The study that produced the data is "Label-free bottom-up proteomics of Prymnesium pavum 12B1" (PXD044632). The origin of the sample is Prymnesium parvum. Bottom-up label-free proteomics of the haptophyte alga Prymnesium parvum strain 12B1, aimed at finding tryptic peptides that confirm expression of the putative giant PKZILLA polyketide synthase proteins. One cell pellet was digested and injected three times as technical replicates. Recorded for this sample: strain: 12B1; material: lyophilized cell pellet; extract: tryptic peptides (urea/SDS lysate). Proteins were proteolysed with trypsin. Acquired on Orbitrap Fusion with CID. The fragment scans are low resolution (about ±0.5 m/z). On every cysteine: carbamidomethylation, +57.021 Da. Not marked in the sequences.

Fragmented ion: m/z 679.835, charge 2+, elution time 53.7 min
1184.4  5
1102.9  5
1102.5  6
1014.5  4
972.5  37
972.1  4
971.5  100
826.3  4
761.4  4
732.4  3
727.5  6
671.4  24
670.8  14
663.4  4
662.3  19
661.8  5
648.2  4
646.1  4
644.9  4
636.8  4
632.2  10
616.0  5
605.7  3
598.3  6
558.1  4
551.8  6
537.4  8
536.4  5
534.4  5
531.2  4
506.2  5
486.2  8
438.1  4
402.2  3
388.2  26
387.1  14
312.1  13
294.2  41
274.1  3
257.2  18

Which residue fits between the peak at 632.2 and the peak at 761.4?
The spacing comes out at 129.2. That corresponds to glutamate (E), residue mass 129.0.

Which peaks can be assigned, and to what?
274.1,y2 +VR
402.2,y3 +Q
531.2,y4 +E
632.2,y5 +T
761.4,y6 +E
971.5,y8 +PL
486.2,y8^2
1102.5,y9 +M
551.8,y9^2
616.0,y10^2 +Q
257.2,b3 +AGQ
388.2,b4 +M
598.3,b6 +PL
727.5,b7 +E
1184.4,b11
670.8,prec-H2O^2

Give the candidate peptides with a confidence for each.
- AGQMPLETEQVR - high

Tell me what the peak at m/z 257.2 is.
The ion b3 gives the peak at m/z 257.2; it corresponds to the first 3 residues (AGQ), charge 1+.